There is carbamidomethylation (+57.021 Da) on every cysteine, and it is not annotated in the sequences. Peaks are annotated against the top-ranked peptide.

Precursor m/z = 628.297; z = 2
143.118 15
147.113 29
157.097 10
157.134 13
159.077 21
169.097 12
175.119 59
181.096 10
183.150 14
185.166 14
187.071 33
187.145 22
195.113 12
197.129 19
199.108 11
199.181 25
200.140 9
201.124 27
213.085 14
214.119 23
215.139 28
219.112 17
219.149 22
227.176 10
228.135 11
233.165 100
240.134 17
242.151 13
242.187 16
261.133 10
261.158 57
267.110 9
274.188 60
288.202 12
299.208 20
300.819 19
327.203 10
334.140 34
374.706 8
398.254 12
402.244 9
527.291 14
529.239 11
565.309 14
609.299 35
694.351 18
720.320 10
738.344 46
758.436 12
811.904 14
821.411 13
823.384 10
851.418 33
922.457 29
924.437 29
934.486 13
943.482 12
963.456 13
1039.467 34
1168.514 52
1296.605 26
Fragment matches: a2 at 159.077, y1 at 175.119, b2 at 187.071, y2 at 274.188, b3 at 334.140, y5 at 609.299, y6 at 738.344, y7 at 851.418, y8 at 922.457
Leading candidate: GEFAIEGYDVR
Match confidence: 90%
Mods: none; Chemical formula: C56H82N14O19; Protein match: Src kinase-associated phosphoprotein 2 (Skap2, Q920G0); Location: 162-172; Neutral mass: 1254.579 Da
Apparently also in the isolation window: IFVGGIKEDTEEYNLR, 3+, precursor 628.32. Ions: b2 at 261.158, y2 at 288.202, y3 at 402.244, y4 at 565.309, y5 at 694.351, y7 at 924.437, y8 at 1039.467, y9 at 1168.514, y10 at 1296.605

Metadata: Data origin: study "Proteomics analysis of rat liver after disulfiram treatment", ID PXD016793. Species of origin: Rattus norvegicus. Experimental condition: strain: Sprague-Dawley; material: liver; treatment: disulfiram; dose: 100 mg/kg body weight; medium: standard diet; time: 12 weeks. Proteins were digested with trypsin. Instrument used: Q Exactive. Fragmentation used: HCD.